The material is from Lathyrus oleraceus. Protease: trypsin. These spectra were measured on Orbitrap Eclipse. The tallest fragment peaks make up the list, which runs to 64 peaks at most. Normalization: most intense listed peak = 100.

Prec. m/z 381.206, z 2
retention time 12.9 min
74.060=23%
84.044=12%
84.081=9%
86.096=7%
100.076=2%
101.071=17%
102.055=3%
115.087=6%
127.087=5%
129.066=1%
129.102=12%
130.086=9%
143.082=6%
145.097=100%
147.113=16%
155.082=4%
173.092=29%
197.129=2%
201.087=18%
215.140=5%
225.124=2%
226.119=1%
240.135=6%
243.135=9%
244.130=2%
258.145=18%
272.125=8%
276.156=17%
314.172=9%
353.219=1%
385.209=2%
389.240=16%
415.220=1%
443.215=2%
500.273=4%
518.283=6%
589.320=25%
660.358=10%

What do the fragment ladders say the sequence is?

Neutral precursor mass: 760.397 Da, from m/z 381.206 at charge 2+.

Take water plus a proton (19.018) as the start and read the y series from the C-terminus:
y1 147.113: +128.095 = K
y2 276.156: +129.043 = E
y3 389.240: +113.084 = L/I
y4 518.283: +129.043 = E
y5 589.320: +71.037 = A
y6 660.358: +71.038 = A
From the final y ion to the full peptide (MH+): 101.05 = T

b series | from N-terminus | start H+ (1.007):
b2 173.092: +172.085 = maybe A + T; order not shown
b3 244.130: +71.038 = A

The matching peptide is TAAELEK; 760.397 Da is its calculated mass. Note that the steps do not separate L from I.

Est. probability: 99%
Explained peaks:
- a1, 74.060
- E-H2O immonium, 84.044
- K-NH3 immonium, 84.081
- L/I immonium, 86.096
- E immonium, 102.055
- AA-CO internal, 115.087
- y1-H2O, 129.102
- y1-NH3, 130.086
- AA internal, 143.082
- a2, 145.097
- y1, 147.113
- b2-H2O, 155.082
- b2, 173.092
- AE internal, 201.087
- EL-CO internal, 215.140
- EL-H2O internal, 225.124
- b3-H2O, 226.119
- EL internal, 243.135
- b3, 244.130
- y2-H2O, 258.145
- AAE internal, 272.125
- y2, 276.156
- AEL internal, 314.172
- AAEL internal, 385.209
- y3, 389.240
- AELE internal, 443.215
- y4-H2O, 500.273
- y4, 518.283
- y5, 589.320
- y6, 660.358